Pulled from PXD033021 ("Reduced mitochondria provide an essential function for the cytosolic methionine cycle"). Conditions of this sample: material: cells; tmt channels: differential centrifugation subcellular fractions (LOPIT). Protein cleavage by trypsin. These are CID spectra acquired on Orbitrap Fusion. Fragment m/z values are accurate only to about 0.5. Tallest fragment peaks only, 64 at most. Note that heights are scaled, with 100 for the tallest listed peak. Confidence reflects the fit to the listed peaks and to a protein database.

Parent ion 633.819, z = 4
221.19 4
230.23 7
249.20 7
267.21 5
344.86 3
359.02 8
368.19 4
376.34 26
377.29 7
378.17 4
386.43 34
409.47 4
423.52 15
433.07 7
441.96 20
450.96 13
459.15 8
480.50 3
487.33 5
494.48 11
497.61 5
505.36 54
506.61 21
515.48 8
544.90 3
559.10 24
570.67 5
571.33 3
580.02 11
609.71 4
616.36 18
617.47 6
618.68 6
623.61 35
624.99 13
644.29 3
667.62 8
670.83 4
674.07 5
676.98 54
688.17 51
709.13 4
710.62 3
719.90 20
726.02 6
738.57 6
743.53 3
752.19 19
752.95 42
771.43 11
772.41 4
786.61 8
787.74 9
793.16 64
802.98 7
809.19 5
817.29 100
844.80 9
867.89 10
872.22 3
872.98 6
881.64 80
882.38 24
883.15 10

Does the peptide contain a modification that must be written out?
Yes, the peptide carries a TMT 6/10/11-plex tag on the N-terminus, a TMT 6/10/11-plex tag on K1 and a TMT 6/10/11-plex tag on K15.

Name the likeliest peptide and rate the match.
[+229.1629]-K[+229.1629]EEAAEEEEEEHEEK[+229.1629]
Assignment confidence: near certain, 99%

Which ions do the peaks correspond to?
817.29 b(10)^2
881.64 b(11)^2
505.36 y(2)
676.98 b(13)^3
688.17 b(8)^2
623.61 b(7)^2
386.43 y(4)^2
376.34 y(1)
559.10 b(6)^2
719.90 b(14)^3
616.36 y(3)-18
423.52 b(3)^2
450.96 y(5)^2
580.02 y(7)^2
771.43 y(4)
494.48 b(5)^2
844.80 y(12)^2
359.02 b(2)^2
515.48 y(6)^2
459.15 b(4)^2
377.29 y(1) iso1
617.47 y(3)-18 iso1
487.33 y(2)-18
772.41 y(4) iso1
644.29 y(8)^2